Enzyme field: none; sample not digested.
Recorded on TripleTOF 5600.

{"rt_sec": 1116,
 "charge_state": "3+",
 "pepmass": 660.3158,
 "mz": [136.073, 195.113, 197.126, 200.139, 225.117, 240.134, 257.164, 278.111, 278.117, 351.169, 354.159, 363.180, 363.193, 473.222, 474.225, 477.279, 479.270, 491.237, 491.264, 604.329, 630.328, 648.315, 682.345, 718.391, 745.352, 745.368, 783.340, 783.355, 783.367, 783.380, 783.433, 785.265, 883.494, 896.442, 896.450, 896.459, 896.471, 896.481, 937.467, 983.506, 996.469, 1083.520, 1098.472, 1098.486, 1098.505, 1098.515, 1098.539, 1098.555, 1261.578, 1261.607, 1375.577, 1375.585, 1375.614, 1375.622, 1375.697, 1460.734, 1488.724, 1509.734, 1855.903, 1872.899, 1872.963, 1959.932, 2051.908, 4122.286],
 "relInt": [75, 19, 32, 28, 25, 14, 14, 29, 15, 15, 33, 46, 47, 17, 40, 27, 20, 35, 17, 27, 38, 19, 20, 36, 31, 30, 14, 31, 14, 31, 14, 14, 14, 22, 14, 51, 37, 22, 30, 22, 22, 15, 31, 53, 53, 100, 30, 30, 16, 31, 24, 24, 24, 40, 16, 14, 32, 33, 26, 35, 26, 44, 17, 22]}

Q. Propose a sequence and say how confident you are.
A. [Gln->pyro-Glu]-QLEDGRTLSDYNIQKES (secure)

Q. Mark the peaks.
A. [(363.19, "y3"), (491.24, "y4"), (604.33, "y5"), (718.39, "y6"), (996.47, "y8"), (1083.52, "y9"), (225.12, "b2"), (354.16, "b3"), (682.35, "b6"), (783.37, "b7"), (896.45, "b8"), (983.51, "b9"), (1098.51, "b10"), (1261.58, "b11"), (1375.61, "b12"), (1488.72, "b13"), (937.47, "b16++"), (473.22, "y4-H2O"), (474.23, "y4-NH3"), (351.17, "y6-NH3++"), (1855.90, "b16-H2O"), (197.13, "a2"), (136.07, "Y immonium")]

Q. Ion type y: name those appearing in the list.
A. y3, y4, y5, y6, y8 and y9.

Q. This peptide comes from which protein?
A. Ubiquitin-ribosomal protein eL40 fusion protein (UBA52, P62987), residues 49 to 65 (shared; other genes: 3).